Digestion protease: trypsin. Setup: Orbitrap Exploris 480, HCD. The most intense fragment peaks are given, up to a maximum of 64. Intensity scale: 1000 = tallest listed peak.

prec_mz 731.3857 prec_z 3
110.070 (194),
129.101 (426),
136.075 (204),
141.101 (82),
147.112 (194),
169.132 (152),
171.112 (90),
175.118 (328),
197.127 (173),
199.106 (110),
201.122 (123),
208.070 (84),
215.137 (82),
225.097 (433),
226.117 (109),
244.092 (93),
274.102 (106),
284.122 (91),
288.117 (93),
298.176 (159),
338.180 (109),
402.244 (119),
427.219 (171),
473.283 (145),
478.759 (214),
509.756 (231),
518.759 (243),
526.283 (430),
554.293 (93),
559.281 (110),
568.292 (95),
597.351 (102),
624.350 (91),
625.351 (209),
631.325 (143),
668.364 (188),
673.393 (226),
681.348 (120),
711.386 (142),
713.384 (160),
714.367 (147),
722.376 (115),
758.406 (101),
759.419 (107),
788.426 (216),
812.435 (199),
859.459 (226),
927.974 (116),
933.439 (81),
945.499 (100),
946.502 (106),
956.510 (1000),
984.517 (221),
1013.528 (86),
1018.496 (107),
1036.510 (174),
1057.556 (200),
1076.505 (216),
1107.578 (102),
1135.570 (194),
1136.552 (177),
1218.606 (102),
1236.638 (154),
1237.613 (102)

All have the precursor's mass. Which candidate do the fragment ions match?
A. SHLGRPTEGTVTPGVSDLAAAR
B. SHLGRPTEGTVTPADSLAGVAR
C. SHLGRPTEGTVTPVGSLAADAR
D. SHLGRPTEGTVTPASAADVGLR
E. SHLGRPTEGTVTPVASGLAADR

Option B. In terms of matched b and y ions, the counts are 15 for A, 19 for B, 15 for C, 16 for D and 15 for E.

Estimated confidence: 0.99
Peaks accounted for: 110.070 Imm-H, 171.112 int(LG), 175.118 y1+, 199.106 int(PT), 201.122 int(TV), 225.097 b2+, 274.102 int(ADS), 284.122 int(PAD), 288.117 int(TEG), 298.176 int(VTP), 338.180 b3+, 402.244 y4+, 473.283 y5+, 478.759 y10++, 509.756 b10-H2O++, 518.759 b10++, 559.281 b11-H2O++, 568.292 b11++, 631.325 b6-NH3+, 673.393 y7+, 722.376 y15++, 788.426 y8+, 859.459 y9+, 927.974 y19++, 956.510 y10+, 984.517 y20++, 1018.496 b10-H2O+, 1036.510 b10+, 1057.556 y11+, 1107.578 a11+, 1135.570 b11+, 1218.606 b12-H2O+, 1236.638 b12+